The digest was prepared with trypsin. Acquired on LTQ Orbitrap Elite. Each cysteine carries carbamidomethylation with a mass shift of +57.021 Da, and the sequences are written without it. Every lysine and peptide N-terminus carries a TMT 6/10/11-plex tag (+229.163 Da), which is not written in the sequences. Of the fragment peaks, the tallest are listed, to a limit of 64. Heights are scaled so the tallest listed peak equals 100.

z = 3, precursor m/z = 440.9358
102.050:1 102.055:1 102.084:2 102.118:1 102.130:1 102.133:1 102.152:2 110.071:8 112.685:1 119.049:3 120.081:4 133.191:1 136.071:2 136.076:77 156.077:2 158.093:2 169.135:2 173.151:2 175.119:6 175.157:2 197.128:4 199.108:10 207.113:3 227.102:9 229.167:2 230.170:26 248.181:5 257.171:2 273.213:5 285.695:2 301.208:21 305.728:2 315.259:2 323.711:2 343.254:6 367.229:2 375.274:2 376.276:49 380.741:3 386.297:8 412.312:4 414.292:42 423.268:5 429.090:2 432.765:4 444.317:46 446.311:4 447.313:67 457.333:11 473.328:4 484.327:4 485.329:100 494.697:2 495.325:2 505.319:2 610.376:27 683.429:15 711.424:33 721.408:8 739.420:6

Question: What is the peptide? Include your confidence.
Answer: ALAPEYAK
How sure: firm
Could also be: none found

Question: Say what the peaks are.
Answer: 376.28 -> y1, 447.31 -> y2, 610.38 -> y3, 739.42 -> y4, 301.21 -> b1, 414.29 -> b2, 485.33 -> b3, 711.42 -> b5, 721.41 -> y4-H2O, 273.21 -> a1, 386.30 -> a2, 457.33 -> a3, 683.43 -> a5, 199.11 -> internal PE-CO, 227.10 -> internal PE, 102.06 -> imm(E), 136.08 -> imm(Y), 230.17 -> intact tag

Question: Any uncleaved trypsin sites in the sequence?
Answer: None present.

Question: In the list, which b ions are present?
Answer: b1, b2, b3 and b5.